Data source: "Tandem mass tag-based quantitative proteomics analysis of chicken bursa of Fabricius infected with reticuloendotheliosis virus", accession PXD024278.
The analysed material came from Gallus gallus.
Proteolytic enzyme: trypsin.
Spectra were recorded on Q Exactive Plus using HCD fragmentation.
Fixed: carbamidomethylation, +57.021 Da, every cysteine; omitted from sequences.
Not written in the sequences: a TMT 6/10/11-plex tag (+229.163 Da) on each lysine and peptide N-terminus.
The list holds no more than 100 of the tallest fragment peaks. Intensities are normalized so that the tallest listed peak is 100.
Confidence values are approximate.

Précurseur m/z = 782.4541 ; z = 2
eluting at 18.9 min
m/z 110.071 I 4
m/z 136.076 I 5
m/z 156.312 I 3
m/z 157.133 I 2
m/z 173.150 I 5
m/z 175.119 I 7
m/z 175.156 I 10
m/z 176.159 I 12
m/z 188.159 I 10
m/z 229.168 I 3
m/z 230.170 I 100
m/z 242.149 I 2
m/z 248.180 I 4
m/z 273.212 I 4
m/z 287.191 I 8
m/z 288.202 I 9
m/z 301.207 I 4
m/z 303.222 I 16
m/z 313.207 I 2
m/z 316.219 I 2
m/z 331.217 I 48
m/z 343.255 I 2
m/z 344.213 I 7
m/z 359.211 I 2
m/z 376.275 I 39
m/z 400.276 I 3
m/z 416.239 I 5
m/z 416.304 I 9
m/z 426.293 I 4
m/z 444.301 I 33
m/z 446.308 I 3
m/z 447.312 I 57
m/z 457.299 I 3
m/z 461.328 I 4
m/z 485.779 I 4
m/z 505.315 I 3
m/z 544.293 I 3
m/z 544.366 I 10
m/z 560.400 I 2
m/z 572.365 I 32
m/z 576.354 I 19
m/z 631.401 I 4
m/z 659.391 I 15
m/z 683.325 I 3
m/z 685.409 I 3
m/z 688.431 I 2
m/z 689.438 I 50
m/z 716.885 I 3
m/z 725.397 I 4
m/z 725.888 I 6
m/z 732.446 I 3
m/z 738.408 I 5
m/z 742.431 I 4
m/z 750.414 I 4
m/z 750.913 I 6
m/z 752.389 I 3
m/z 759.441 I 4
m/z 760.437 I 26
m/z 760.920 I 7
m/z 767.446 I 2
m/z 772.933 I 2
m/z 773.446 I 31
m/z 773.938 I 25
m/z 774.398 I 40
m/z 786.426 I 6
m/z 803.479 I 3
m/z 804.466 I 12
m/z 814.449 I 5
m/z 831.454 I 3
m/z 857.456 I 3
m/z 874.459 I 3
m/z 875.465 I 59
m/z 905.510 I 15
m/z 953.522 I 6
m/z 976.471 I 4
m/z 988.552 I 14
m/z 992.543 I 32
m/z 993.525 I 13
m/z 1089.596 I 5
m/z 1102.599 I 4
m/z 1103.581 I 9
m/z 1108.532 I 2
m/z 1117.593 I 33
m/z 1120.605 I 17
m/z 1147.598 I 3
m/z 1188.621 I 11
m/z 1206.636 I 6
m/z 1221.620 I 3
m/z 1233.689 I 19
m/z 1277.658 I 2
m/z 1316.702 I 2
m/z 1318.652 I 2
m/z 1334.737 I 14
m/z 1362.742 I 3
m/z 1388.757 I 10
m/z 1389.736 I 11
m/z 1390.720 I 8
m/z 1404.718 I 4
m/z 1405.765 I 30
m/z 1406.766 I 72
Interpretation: TLQSTDLEAK (confidence 99%)
Formula: C62[13C]8H120N14[15N]2O23; Calculated mass: 1562.8921 Da; Error: +1.0 ppm; Backbone bonds with an ion: 9 of 9; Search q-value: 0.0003; Residues the ladder does not order: none
What each peak is: 376.275 = y1 +K | 447.312 = y2 +A | 576.354 = y3 +E | 689.438 = y4 +L | 804.466 = y5 +D | 905.510 = y6 +T | 992.543 = y7 +S | 1120.605 = y8 +Q | 1233.689 = y9 +L | 331.217 = b1 +T | 444.301 = b2 +L | 572.365 = b3 +Q | 659.391 = b4 +S | 760.437 = b5 +T | 875.465 = b6 +D | 988.552 = b7 +L | 1117.593 = b8 +E | 1188.621 = b9 +A | 1102.599 = y8-H2O | 1103.581 = y8-NH3 | 426.293 = b2-H2O | 742.431 = b5-H2O | 857.456 = b6-H2O | 303.222 = a1 | 416.304 = a2 | 544.366 = a3 | 631.401 = a4 | 732.446 = a5 | 1089.596 = a8 | 773.446 = precursor-H2O++ | 773.938 = precursor-NH3++ | 242.149 = int(LQ) | 230.170 = cleaved tag